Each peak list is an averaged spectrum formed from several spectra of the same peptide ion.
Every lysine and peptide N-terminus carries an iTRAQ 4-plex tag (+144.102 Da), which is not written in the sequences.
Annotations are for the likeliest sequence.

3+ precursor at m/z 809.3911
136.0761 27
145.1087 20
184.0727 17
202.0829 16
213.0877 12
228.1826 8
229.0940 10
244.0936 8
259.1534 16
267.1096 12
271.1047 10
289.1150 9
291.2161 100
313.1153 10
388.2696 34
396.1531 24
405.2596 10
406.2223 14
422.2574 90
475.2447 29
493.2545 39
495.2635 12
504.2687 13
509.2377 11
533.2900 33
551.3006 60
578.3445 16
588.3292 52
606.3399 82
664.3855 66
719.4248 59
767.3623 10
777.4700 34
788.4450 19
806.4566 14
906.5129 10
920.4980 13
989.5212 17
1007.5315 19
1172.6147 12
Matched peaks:
145.1087: intact tag
184.0727: internal SN-H2O
202.0829: internal SN
244.0936: internal NE
259.1534: b1
271.1047: internal SNS-H2O
289.1150: internal SNS
291.2161: y1
406.2223: b2
422.2574: y2
475.2447: b3-H2O
493.2545: b3
533.2900: y3-H2O
551.3006: y3
578.3445: a4
588.3292: b4-H2O
606.3399: b4
664.3855: y4
719.4248: b5
777.4700: y5
788.4450: b6-H2O
806.4566: b6
906.5129: y6
920.4980: b7
989.5212: b8-H2O
1007.5315: b8
Call: NFSLISNSMTS[Phospho]NELLEMK, 60% or NFSLISNSMT[Phospho]SNELLEMK, 35%
Species: Plasmodium falciparum

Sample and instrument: This sample is of Plasmodium falciparum origin. For these spectra the fragmentation method was HCD.